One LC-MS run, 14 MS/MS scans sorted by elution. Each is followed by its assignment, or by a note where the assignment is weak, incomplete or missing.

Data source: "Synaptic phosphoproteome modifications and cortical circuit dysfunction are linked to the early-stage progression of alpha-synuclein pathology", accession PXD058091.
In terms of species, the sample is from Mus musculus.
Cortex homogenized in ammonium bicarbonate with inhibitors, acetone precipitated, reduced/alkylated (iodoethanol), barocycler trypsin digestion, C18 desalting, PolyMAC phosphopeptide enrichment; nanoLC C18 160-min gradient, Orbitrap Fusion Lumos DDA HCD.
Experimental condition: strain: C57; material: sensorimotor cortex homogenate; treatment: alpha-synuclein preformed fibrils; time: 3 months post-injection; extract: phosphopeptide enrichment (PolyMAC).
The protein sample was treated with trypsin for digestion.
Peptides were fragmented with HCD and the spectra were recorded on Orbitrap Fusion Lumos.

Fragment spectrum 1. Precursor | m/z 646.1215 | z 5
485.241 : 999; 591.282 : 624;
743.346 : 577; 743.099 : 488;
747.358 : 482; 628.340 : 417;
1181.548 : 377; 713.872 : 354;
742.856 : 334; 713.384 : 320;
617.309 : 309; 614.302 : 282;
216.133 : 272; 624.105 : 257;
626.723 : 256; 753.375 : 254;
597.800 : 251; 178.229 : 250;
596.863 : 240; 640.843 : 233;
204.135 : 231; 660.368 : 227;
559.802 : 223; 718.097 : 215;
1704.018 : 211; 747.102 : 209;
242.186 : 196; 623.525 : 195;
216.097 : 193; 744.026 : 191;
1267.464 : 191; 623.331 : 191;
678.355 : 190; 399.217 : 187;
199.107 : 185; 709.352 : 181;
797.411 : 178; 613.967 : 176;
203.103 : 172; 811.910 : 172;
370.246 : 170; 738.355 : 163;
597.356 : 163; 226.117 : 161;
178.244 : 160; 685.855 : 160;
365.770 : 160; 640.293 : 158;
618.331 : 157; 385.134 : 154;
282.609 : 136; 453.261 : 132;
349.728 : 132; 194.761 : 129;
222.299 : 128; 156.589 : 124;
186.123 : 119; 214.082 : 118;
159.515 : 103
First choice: LKQS[Phospho]QAQSKPTTPEKAELPN[Deamidated]GDHAQSGLGK
How sure: 0.75
Matched peaks:
- y2-H2O, 186.123
- y2, 204.135
- b2, 242.186
- b3, 370.246
- PN[Deamidated]GD internal, 385.134
- y8^2, 399.217
- y10^2, 485.241
- y12^2, 591.282
- b12-H3PO4^2, 640.843
- y7, 660.368
- b20^3, 753.375
- y16^2, 811.910
- y12, 1181.548

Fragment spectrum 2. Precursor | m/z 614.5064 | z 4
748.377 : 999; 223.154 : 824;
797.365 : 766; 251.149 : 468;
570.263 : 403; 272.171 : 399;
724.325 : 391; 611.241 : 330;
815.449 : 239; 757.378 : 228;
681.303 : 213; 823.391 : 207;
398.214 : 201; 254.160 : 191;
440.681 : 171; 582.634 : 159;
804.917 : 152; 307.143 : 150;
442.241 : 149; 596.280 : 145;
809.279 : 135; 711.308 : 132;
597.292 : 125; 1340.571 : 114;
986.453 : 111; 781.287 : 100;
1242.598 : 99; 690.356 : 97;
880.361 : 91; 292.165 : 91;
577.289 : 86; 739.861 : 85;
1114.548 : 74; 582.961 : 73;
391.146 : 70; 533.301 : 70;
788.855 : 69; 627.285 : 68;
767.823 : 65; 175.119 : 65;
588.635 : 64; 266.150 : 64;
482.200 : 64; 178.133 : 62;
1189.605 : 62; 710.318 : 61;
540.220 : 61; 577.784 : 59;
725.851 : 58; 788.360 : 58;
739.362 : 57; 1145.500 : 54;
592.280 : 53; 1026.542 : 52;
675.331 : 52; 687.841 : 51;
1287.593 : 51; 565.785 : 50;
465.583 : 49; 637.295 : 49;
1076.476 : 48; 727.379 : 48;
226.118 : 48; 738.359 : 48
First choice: TDHGAEIVYKS[Phospho]PVVS[Phospho]GDTS[Phospho]PR
How sure: 0.90
Other candidates: TDHGAEIVYKS[Phospho]PVVS[Phospho]GDT[Phospho]SPR (0.10)
Formula: C95H154N27O43P3 | Matched intensity: 28% | Order taken from the database: T1-A5, S11-D17, T18-S19
Matched peaks (best match):
- y1, 175.119
- y2-H2O, 254.160
- y2, 272.171
- y7-H3PO4^2, 391.146
- y8-H3PO4^2, 440.681
- y4-H3PO4, 442.241
- b5, 482.200
- y4, 540.220
- b11-H3PO4^2, 592.280
- b6, 611.241
- b13-H3PO4^2, 690.356
- b7, 724.325
- y13-H3PO4^2, 767.823
- y7-H3PO4, 781.287
- b8, 823.391
- y8-H3PO4, 880.361
- b9, 986.453
- y10-H3PO4, 1076.476
- b10, 1114.548

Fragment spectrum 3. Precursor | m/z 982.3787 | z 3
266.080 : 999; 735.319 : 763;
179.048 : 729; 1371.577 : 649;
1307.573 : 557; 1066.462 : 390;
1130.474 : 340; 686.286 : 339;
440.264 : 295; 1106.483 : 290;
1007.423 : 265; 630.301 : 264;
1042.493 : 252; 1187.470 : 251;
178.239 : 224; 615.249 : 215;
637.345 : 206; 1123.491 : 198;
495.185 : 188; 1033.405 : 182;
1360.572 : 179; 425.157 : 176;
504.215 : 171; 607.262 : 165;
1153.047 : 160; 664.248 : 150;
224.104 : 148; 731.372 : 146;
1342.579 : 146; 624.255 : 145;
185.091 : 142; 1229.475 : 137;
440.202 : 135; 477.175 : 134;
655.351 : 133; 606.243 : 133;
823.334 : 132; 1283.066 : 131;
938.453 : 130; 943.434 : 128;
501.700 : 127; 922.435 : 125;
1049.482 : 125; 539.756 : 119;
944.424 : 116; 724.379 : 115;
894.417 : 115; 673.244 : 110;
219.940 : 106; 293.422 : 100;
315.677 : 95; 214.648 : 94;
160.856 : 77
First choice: S[Phospho]RTLS[Phospho]QS[Phospho]SESGTLPSGPPGHTM[Oxidation]EVSC[Carbamidomethyl]
How sure: 0.15
Other candidates: S[Phospho]RTLS[Phospho]QSS[Phospho]ESGTLPSGPPGHTM[Oxidation]EVSC[Carbamidomethyl] (0.15); S[Phospho]RTLS[Phospho]QSSES[Phospho]GTLPSGPPGHTM[Oxidation]EVSC[Carbamidomethyl] (0.10); S[Phospho]RTLS[Phospho]QSSESGT[Phospho]LPSGPPGHTM[Oxidation]EVSC[Carbamidomethyl] (0.05)
Matched peaks (best match):
- y1, 179.048
- PS internal, 185.091
- y2, 266.080
- b3, 425.157
- b4-H3PO4, 440.264
- b8-H3PO4^2, 495.185
- b5-H3PO4, 607.262
- y13^2, 686.286
- b6-H3PO4, 735.319
- y9, 1033.405
- y10-CH4SO, 1066.462
- y10, 1130.474
- y11, 1187.470
- y13-CH4SO, 1307.573
- y13, 1371.577

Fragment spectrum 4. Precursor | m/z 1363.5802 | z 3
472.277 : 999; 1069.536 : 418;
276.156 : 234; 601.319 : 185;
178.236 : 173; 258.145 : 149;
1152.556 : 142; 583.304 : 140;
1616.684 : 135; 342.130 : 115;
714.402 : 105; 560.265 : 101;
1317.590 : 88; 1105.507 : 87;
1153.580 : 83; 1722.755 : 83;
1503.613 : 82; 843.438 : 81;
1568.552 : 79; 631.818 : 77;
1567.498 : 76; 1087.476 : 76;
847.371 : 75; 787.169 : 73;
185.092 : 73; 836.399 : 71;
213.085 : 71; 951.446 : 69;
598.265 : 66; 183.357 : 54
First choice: ETEVSKGSAESPDEGITTTEGEGEC[Carbamidomethyl]EQT[Phospho]PEELEPVEK selected as M+1
How sure: 0.35
Other candidates: ETEVSKGSAESPDEGITTT[Phospho]EGEGEC[Carbamidomethyl]EQTPEELEPVEK selected as M+1 (0.10); ETEVSKGSAESPDEGIT[Phospho]TTEGEGEC[Carbamidomethyl]EQTPEELEPVEK selected as M+1 (0.10); ETEVSKGSAESPDEGITT[Phospho]TEGEGEC[Carbamidomethyl]EQTPEELEPVEK selected as M+1 (0.10)
Matched peaks (best match):
- SP internal, 185.092
- b2-H2O, 213.085
- y2-H2O, 258.145
- y2, 276.156
- b3-H2O, 342.130
- y4, 472.277
- y5-H2O, 583.304
- y5, 601.319
- y6, 714.402
- y7, 843.438
- b19-H2O^2, 951.446
- y9, 1069.536
- b11-H2O, 1087.476
- b11, 1105.507
- y10-H3PO4, 1152.556
- b13, 1317.590
- y32-H3PO4^2, 1722.755

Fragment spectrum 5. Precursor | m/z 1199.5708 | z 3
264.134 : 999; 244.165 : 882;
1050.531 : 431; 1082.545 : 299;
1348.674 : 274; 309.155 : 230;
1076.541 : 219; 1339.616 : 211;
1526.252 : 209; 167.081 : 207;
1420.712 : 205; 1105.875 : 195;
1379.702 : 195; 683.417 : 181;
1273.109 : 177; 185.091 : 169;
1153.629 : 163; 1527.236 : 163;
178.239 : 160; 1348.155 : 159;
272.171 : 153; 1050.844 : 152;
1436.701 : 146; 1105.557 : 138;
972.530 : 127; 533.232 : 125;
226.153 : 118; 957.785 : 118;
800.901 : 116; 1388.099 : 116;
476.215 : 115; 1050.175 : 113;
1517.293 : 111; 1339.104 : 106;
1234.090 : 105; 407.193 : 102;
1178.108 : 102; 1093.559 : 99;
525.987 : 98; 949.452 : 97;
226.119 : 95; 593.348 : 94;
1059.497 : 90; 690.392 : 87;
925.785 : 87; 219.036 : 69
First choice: SPSPPPDGS[Phospho]PAATPEIRVN[Deamidated]HEPEPASGASPGATIPK
How sure: 0.40
Other candidates: S[Phospho]PSPPPDGSPAATPEIRVNHEPEPASGASPGATIPK selected as M+1 (0.10)
Matched peaks (best match):
- b2-H2O, 167.081
- b2, 185.091
- PGA internal, 226.119
- y2, 244.165
- PPPD internal, 407.193
- y7, 683.417
- y13, 1153.629
- y23^2, 1178.108
- y15, 1379.702

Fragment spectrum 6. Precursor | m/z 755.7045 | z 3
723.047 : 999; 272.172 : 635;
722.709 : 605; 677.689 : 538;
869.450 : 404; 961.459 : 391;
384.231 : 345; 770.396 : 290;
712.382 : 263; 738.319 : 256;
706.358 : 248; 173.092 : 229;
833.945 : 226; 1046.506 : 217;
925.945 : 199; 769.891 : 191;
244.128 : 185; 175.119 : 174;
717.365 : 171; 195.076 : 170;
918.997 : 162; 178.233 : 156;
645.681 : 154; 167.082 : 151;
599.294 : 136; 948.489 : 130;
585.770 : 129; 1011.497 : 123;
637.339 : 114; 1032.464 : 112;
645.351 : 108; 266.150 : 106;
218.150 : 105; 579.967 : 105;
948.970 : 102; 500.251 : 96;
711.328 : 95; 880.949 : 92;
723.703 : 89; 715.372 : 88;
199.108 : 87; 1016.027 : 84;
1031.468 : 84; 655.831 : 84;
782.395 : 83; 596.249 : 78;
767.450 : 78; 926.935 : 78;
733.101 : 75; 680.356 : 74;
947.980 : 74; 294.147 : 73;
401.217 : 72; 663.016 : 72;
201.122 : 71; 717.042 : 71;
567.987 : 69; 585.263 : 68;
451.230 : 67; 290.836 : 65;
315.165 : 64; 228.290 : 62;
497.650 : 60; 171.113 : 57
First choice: YS[Phospho]PVAKDLLGEEDIPREPR selected as M+1
How sure: 0.99
Formula: C96H155N26O35P | Matched intensity: 50% | Order taken from the database: Y1-S2, G10-D13, I14-R16
Matched peaks:
- y1, 175.119
- y2, 272.172
- AKD internal, 315.165
- y6^2, 384.231
- y3, 401.217
- b5-H3PO4, 500.251
- y10^2, 599.294
- y5-NH3, 637.339
- y17^3, 645.351
- y17^3 13C, 645.681
- y11^2, 655.831
- y12^2, 712.382
- precursor-H3PO4^3, 722.709
- precursor-H3PO4^3 13C, 723.047
- y6, 767.450
- y13^2, 769.891
- y13^2 13C, 770.396
- y14^2, 833.945
- y15^2, 869.450
- y16^2, 918.997
- b17-H3PO4^2, 947.980
- b17-H3PO4^2 13C, 948.489

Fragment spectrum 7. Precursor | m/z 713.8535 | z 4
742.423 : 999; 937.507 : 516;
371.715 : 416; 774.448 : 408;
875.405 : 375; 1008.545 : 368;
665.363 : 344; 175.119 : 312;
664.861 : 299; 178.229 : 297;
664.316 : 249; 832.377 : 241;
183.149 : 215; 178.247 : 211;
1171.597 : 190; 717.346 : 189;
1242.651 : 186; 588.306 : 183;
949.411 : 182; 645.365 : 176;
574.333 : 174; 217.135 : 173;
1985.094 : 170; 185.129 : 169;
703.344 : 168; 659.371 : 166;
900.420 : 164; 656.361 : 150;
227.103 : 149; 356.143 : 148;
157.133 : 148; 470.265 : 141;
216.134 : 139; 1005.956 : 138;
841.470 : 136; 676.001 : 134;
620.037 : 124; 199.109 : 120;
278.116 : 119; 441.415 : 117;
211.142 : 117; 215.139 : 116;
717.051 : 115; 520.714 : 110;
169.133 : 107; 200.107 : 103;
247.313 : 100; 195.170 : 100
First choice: SKS[Phospho]MTAELEELDKPEEIVPASKPSR selected as M+1
How sure: 0.50
Other candidates: SKSMT[Phospho]AELEELDKPEEIVPASKPSR selected as M+1 (0.35)
Matched peaks (best match):
- y1, 175.119
- b2-NH3, 199.109
- b2, 216.134
- PEE internal, 356.143
- y7^2, 371.715
- y5, 574.333
- y6, 645.365
- y7, 742.423
- b16-H3PO4^2, 900.420
- b16^2, 949.411
- b17^2, 1005.956

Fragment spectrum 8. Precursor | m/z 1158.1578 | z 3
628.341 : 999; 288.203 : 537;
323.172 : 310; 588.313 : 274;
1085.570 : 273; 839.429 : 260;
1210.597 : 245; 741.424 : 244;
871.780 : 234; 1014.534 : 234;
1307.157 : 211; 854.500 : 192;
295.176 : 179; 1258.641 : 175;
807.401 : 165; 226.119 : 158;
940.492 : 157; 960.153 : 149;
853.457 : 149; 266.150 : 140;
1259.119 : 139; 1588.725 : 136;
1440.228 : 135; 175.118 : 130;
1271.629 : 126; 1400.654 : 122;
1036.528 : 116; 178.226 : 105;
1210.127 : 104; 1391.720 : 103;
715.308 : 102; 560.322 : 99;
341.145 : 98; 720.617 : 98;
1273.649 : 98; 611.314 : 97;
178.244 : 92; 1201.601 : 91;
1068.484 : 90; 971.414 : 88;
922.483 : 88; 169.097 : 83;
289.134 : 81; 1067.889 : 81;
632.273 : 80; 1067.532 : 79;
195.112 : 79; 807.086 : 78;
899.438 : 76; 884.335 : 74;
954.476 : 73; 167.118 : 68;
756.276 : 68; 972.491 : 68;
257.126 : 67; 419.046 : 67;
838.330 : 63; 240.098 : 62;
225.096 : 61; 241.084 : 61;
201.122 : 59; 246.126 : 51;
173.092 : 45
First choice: C[Carbamidomethyl]KS[Phospho]DELQQQQGEEDGAGMEDAAC[Carbamidomethyl]LLPGADLR selected as M+1
How sure: 0.85
Formula: C135H220N41O58PS3 | Matched intensity: 40% | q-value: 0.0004 | Order taken from the database: C1-K2, S3-A16, G17-E19, D20-A21, G27-D29
Matched peaks:
- y1, 175.118
- PGA internal, 226.119
- y5^2, 266.150
- y2, 288.203
- b2, 289.134
- PGAD internal, 341.145
- y6-NH3, 611.314
- y6, 628.341
- b6-H3PO4, 715.308
- y7, 741.424
- y8, 854.500
- b8-H3PO4, 971.414
- y9, 1014.534
- y10, 1085.570
- y12, 1271.629
- y15, 1588.725

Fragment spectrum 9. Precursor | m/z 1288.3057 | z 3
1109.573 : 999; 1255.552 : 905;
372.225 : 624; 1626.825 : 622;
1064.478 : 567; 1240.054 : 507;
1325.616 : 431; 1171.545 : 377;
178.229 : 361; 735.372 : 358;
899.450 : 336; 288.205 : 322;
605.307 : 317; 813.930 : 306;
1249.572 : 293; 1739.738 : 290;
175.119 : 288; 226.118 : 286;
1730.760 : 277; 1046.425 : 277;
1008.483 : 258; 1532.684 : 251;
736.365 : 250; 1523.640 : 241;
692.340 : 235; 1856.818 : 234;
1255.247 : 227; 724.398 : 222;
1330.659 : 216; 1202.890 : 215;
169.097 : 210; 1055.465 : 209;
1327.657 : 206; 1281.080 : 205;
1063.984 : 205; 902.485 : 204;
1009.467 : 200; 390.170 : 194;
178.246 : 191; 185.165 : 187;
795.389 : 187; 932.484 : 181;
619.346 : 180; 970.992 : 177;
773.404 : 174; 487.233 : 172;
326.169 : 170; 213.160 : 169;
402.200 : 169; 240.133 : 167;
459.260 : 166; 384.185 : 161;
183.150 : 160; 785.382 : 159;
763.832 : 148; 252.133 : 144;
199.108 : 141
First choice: VLYSPIS[Phospho]PLS[Phospho]PGHALEPAFVPYEKPLPDDISPQK selected as M+1
How sure: 0.20
Other candidates: VLYS[Phospho]PISPLS[Phospho]PGHALEPAFVPYEKPLPDDISPQK selected as M+1 (0.20); VLYS[Phospho]PIS[Phospho]PLSPGHALEPAFVPYEKPLPDDISPQK selected as M+1 (0.15)
Matched peaks (best match):
- a2, 185.165
- b2, 213.160
- LPD internal, 326.169
- y3, 372.225
- PYE internal, 390.170
- y4, 459.260
- PGHALE internal, 605.307
- y11^2, 619.346
- y7-NH3, 785.382
- y14^2, 813.930
- y8, 899.450
- y10, 1109.573
- y14, 1626.825

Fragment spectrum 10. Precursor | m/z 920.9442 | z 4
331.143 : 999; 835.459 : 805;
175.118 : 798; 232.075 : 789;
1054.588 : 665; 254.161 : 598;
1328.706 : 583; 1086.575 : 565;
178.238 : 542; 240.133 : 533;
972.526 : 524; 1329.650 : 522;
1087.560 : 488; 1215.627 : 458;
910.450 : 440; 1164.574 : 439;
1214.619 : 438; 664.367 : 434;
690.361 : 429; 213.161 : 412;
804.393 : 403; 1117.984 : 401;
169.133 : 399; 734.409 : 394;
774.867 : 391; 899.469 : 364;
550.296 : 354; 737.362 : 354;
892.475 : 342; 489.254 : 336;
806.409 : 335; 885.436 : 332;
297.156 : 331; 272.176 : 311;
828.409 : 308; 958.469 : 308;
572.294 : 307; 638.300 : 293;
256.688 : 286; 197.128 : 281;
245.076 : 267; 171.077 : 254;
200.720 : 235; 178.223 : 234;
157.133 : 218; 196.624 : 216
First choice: AC[Carbamidomethyl]VIHGTDLKDFTS[Phospho]EQIDEILQNHTEIVFAR selected as M+1
How sure: 0.40
Other candidates: AC[Carbamidomethyl]VIHGT[Phospho]DLKDFTSEQIDEILQNHTEIVFAR selected as M+1 (0.25); AC[Carbamidomethyl]VIHGTDLKDFT[Phospho]SEQIDEILQNHTEIVFAR selected as M+1 (0.20)
Matched peaks (best match):
- y1, 175.118
- b2, 232.075
- b3, 331.143
- b6, 638.300
- y11^2, 664.367
- y6, 734.409
- y7, 835.459
- y15^2, 899.469
- y8, 972.526
- y9, 1086.575
- y10, 1214.619
- y10 13C, 1215.627

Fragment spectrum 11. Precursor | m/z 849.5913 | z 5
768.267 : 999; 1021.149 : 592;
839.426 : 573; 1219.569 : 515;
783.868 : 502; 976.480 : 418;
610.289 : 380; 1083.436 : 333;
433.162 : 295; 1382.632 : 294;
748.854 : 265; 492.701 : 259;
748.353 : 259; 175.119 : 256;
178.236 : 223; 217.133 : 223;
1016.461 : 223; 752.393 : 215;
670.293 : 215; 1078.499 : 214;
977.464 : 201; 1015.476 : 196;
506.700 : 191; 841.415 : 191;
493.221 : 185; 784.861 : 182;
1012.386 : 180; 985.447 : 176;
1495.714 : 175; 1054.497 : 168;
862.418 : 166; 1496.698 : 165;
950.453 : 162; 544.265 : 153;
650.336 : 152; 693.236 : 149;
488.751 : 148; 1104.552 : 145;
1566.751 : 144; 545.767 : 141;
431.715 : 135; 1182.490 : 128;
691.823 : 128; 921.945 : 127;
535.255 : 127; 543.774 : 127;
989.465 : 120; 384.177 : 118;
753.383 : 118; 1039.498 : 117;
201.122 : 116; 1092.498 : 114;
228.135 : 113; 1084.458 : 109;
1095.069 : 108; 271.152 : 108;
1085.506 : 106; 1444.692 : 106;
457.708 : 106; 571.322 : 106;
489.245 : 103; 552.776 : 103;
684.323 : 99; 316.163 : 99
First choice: RNS[Phospho]DSAGPFAVPDHLRQDVEEFEALYDQHSSEYVVR selected as M+1
How sure: 0.70
Other candidates: RNSDS[Phospho]AGPFAVPDHLRQDVEEFEALYDQHSSEYVVR selected as M+1 (0.20)
Matched peaks (best match):
- y1, 175.119
- b2, 271.152
- PFA internal, 316.163
- b8-H3PO4^2, 384.177
- b8^2, 433.162
- b9-H3PO4^2, 457.708
- y8^2, 488.751
- b10-H3PO4^2, 493.221
- b9^2, 506.700
- y9-H2O^2, 543.774
- y9-NH3^2, 544.265
- y9^2, 552.776
- y10^2, 610.289
- b7-H3PO4, 670.293
- y11^2, 691.823
- b6-H2O, 693.236
- y12^2, 748.353
- y12^2 13C, 748.854
- y6, 752.393
- b7, 768.267
- y7, 839.426
- y15^2, 921.945
- y23^3, 950.453
- y8, 976.480
- y16-H2O^2, 977.464
- b10-H3PO4, 985.447
- b9, 1012.386
- y25^3, 1021.149
- b10, 1083.436
- y9, 1104.552
- b11, 1182.490
- y10, 1219.569
- y11, 1382.632
- y12, 1495.714
- y13, 1566.751

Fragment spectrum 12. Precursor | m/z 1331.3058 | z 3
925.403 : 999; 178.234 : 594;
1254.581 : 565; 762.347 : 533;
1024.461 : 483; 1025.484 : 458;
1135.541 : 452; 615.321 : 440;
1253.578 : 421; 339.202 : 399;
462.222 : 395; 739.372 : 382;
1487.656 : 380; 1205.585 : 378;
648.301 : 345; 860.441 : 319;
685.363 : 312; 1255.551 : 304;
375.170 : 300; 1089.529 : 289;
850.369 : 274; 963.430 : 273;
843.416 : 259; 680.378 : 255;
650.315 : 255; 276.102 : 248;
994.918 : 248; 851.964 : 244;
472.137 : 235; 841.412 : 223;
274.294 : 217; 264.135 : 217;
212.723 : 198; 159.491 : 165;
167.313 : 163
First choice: GSMVFQPLQINNYQYAILGSDYSFTQVYNWDAEK selected as M+2
How sure: 0.75
Other candidates: GSMVFQPLQIN[Deamidated]NYQYAILGSDYSFTQVYNWDAEK selected as M+1 (0.05); GSMVFQPLQINN[Deamidated]YQYAILGSDYSFTQVYNWDAEK selected as M+1 (0.05)
Matched peaks (best match):
- b3, 276.102
- QPL internal, 339.202
- b4, 375.170
- y4, 462.222
- y5, 648.301
- y6, 762.347
- b8-NH3, 843.416
- b8, 860.441
- y7, 925.403
- y8, 1024.461
- y10, 1253.578
- y10 13C, 1254.581
- y12, 1487.656

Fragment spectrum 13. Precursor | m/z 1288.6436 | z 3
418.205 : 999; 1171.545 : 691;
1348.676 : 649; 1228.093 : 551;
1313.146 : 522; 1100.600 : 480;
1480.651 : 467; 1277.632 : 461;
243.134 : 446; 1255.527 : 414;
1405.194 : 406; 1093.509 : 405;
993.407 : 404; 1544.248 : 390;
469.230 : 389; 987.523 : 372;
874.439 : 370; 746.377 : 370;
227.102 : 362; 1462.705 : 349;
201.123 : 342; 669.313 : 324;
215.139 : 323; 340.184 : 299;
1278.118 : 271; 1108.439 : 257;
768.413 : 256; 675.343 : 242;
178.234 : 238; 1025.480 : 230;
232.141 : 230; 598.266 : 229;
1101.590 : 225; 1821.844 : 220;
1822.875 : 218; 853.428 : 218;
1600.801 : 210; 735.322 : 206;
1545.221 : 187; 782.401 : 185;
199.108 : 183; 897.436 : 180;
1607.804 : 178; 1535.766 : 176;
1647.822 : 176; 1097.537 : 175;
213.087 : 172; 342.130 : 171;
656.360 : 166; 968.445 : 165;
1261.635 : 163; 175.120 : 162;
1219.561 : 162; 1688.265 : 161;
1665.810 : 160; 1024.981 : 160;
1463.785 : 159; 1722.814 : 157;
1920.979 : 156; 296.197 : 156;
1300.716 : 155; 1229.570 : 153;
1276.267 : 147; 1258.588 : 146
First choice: ELIVDAEDTWIRLEGLSEN[Deamidated]TDYTVLLQAAQEATR
How sure: 0.70
Matched peaks:
- y1, 175.120
- a2, 215.139
- b2, 243.134
- y6, 675.343
- y7, 746.377
- y8, 874.439
- b9-H2O, 968.445
- y9, 987.523
- y10, 1100.600
- y12, 1300.716
- y13, 1463.785
- y29^2, 1647.822

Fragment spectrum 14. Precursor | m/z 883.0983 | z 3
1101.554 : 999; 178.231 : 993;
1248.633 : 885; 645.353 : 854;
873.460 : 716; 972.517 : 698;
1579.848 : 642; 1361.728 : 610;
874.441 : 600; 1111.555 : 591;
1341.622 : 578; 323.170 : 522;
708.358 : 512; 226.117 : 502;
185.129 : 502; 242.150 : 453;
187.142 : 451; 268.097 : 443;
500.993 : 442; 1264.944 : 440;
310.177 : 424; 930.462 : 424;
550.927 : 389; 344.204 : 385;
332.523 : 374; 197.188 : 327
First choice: VGMDSTTVNYFALFEVIN[Deamidated]HSFVR
How sure: 0.90
Formula: C121H179N29O36S | Matched intensity: 43% | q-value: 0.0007 | Order taken from the database: V1-Y10, F11-A12, I17-N18, H19-R23
Matched peaks:
- AL internal, 185.129
- y5, 645.353
- y12-NH3^2, 708.358
- y7, 873.460
- y8, 972.517
- y9, 1101.554
- y10, 1248.633
- y11, 1361.728
- y13, 1579.848